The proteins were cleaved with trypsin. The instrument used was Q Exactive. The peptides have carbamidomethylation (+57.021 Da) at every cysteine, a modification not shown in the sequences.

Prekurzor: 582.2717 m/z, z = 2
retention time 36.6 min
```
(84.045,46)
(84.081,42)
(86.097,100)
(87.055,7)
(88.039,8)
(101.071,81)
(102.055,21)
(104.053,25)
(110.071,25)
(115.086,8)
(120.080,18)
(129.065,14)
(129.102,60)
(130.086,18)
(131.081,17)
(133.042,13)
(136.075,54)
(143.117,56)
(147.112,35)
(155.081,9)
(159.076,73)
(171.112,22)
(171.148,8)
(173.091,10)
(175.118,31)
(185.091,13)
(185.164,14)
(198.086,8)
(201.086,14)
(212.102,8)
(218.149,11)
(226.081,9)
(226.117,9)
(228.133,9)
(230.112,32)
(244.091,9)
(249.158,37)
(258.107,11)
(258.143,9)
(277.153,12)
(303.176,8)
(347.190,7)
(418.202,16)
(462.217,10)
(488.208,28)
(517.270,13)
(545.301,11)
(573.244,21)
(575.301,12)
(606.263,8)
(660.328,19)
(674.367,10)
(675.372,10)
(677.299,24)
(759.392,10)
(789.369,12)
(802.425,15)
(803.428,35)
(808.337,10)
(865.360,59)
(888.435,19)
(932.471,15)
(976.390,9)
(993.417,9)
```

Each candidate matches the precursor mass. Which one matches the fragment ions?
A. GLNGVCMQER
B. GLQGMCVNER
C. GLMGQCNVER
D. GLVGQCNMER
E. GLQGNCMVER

Candidate B. b and y ions matched to peaks: 3 for A, 8 for B, 5 for C, 3 for D and 5 for E.

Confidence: 90%
Matched peaks: y1 at 175.12, y3 at 418.20, y4 at 517.27, y5 at 677.30, y6 at 808.34, y7 at 865.36, y8 at 993.42, b2 at 171.11, y8-NH3 at 976.39, y8-H2O²⁺ at 488.21, a2 at 143.12, imm(E-H2O) at 84.05, imm(L/I) at 86.10, imm(N) at 87.06, imm(Q) at 101.07, imm(E) at 102.06, imm(M) at 104.05, imm(C(cam)) at 133.04